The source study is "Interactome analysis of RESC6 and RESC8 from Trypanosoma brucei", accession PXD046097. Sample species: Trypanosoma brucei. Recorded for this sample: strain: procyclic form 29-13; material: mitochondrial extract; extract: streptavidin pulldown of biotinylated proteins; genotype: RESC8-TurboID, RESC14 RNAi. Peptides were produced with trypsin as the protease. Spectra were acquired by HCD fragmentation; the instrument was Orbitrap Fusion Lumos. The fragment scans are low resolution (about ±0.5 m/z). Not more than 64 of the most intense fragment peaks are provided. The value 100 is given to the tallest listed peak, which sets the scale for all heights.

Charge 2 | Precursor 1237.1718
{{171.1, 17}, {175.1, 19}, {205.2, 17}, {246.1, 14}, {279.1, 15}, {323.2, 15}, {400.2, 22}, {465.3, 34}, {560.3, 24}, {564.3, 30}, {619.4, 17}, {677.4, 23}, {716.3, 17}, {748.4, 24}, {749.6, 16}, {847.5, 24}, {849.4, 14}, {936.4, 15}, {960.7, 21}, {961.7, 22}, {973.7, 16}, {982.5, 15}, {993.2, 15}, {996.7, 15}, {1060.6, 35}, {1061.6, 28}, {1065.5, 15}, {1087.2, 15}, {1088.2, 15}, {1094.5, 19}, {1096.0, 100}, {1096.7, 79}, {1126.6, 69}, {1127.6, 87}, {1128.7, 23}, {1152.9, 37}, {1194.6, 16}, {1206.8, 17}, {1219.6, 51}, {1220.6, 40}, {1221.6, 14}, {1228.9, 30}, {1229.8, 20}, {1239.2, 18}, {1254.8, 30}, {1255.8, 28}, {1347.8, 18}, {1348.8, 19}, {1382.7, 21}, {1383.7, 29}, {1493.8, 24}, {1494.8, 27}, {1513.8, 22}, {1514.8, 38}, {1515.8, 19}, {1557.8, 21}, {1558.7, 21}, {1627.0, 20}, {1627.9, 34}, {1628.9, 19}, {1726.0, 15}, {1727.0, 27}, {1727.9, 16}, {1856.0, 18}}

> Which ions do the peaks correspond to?
171.1: b2
175.1: y1
246.1: y2
400.2: y4
619.4: b6
716.3: y8
748.4: b7
847.5: b8
960.7: b9
996.7: y19^2
1096.0: y21^2
1126.6: y12
1219.6: b11
1220.6: b11 isotope
1254.8: y13
1255.8: y13 isotope
1347.8: b12
1348.8: b12 isotope
1382.7: y14
1513.8: y15
1627.0: y16
1726.0: y17

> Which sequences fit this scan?
AVIPTHEVLMQKPELAAGSTPGAR (99%)

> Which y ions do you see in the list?
y1, y2, y4, y8, y12, y13, y14, y15, y16, y17, y19 and y21.